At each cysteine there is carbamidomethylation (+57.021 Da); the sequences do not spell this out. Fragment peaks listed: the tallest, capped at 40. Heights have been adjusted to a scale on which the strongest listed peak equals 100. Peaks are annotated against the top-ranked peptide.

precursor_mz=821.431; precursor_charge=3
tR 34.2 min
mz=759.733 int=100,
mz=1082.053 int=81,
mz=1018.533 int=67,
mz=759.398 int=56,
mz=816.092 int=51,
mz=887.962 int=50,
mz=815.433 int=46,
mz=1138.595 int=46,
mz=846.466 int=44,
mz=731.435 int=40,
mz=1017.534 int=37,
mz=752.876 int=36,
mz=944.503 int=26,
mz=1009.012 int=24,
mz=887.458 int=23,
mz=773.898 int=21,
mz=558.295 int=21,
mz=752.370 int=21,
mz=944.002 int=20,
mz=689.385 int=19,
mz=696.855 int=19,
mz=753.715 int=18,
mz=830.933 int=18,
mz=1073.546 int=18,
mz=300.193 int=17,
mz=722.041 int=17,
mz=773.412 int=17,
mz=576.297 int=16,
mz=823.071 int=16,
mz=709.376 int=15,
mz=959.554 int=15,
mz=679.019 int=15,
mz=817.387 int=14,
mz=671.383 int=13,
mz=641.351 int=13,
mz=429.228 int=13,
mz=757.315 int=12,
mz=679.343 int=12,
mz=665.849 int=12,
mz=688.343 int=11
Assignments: y6 at 731.44, y7 at 846.47, y8 at 959.55, y11(2+) at 665.85, y12(2+) at 709.38, y13(2+) at 773.41, y15(2+) at 887.46, y16(2+) at 944.00, y17(2+) at 1017.53, y18(2+) at 1082.05, y19(2+) at 1138.60, y19(3+) at 759.40, b3 at 300.19, b4 at 429.23, b5 at 576.30, b6 at 689.39, b12(2+) at 688.34, b13(2+) at 752.37, y17-NH3(2+) at 1009.01, y18-NH3(2+) at 1073.55, b5-H2O at 558.30, b6-H2O at 671.38, b12-H2O(2+) at 679.34, prec-H2O(3+) at 815.43, b13(2+) isotope at 752.88, y19(3+) isotope at 759.73, y16(2+) isotope at 944.50
Candidate sequences:
#1 SVIEFLNNKSENQIDSLEVRK, near certain
Modifications: none
Theoretical neutral mass: 2461.2813 Da
Share of listed intensity explained: 71%
Bonds covered: 12 of 20
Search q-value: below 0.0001
Observed mass: 2461.271 Da

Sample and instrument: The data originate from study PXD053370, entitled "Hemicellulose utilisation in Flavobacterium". The specimen is from Flavobacterium sp. F52. Sample conditions: strain: DSM2064 (UW101); material: whole cells; medium: minimal A medium with xyloglucan. Protein digestion was performed with trypsin. Acquisition was done on Orbitrap Fusion.